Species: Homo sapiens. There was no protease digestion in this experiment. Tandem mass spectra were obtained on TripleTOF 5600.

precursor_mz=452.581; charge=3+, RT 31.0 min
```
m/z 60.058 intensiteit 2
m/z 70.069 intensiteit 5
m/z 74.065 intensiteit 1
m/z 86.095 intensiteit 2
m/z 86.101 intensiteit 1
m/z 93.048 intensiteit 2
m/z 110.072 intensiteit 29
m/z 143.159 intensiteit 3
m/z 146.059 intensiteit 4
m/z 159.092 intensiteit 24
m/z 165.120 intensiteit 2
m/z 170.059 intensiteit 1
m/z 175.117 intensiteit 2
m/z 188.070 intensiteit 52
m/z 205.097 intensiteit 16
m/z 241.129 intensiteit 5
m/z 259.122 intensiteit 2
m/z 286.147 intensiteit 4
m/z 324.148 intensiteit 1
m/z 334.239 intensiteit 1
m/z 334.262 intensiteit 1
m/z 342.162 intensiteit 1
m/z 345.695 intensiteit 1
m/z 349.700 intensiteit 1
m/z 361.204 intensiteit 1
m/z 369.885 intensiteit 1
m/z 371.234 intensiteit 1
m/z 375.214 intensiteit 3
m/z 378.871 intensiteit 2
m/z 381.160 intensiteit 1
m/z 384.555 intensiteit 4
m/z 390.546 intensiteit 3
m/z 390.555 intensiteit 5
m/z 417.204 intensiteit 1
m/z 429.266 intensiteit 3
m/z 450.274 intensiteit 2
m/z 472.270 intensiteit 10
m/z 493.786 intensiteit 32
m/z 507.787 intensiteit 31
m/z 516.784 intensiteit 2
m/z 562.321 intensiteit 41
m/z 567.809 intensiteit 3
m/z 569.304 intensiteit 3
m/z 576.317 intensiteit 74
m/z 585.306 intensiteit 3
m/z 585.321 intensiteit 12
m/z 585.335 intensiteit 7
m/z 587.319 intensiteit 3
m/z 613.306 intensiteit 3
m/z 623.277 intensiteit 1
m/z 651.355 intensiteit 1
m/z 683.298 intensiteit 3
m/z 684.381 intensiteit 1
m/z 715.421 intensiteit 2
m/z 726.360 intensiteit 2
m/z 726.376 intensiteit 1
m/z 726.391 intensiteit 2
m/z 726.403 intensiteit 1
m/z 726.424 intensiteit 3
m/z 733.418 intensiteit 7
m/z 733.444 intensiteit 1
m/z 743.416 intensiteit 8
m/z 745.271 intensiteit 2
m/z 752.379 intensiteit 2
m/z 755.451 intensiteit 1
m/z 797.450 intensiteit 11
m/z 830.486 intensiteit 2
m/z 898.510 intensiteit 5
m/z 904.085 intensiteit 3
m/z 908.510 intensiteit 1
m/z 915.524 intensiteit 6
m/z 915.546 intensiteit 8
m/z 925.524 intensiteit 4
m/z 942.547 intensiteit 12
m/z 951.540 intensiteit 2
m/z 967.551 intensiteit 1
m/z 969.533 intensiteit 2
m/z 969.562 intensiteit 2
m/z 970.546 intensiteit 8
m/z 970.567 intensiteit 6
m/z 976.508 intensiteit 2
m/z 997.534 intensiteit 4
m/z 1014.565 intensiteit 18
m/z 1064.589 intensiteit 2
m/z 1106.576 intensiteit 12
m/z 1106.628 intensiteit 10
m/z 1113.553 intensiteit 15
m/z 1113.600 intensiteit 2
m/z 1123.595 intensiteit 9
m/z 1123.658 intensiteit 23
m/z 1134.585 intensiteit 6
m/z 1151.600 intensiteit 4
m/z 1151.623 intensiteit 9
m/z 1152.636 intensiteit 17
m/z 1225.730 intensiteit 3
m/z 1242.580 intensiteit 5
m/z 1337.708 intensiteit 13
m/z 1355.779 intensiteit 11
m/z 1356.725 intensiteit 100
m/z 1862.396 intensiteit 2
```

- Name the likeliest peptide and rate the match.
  {"RELTSRVTAHW": "99%"}

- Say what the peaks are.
  576.317 b_10^2
507.787 b_9^2
110.072 immonium H
159.092 immonium W
1014.565 b_9
205.097 y_1
472.270 b_8^2
1151.623 b_10
743.416 b_6
1134.585 b_10-17
925.524 b_8-18
286.147 b_2
997.534 b_9-17
567.809 b_10-17^2
569.304 b_5-18
613.306 y_5
587.319 b_5
752.379 y_6-17
715.421 a_6
86.095 immonium L/I
726.391 b_6-17
324.148 y_2-18
371.234 a_3
342.162 y_2

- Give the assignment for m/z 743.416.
  m/z 743.416 corresponds to b_6, i.e. the first 6 residues (RELTSR), charge 1+.

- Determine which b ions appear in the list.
  b2, b5, b6, b8, b9 and b10.